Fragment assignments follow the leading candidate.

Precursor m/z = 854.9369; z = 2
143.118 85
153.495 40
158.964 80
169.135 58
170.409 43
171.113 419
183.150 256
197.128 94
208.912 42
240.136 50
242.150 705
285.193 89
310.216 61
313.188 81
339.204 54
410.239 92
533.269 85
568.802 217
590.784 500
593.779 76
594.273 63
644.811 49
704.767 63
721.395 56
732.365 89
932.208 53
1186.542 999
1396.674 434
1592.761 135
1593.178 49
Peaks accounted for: y5 = 533.269, y7 = 732.365, y11 = 1186.542, y11^2 = 593.779, y13 = 1396.674, b2 = 171.113, b3 = 242.150, b4 = 313.188, b5 = 410.239, y16-17 = 1592.761, a2 = 143.118, a4 = 285.193, int. AAP = 240.136
Match: VAAAPIPNNEAQGETAR - 90%
PTMs: none
Monoisotopic mass: 1707.8540 Da
Error: +3.1 ppm
Intensity explained: 65%
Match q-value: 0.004
Taxon: Verticillium dahliae
Termini: one end was not made by the enzyme

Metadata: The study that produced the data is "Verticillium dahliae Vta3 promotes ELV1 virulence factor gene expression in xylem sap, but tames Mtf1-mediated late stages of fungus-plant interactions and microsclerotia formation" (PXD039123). Source species: Verticillium dahliae JR2. The sample: strain: JR2; material: mycelium; medium: potato dextrose medium; time: 5 days growth; extract: GFP-Trap pull-down eluate. The digestion used trypsin. Acquired on Q Exactive HF. Processing: isotope clusters collapsed and converted to charge 1; other peaks left as measured.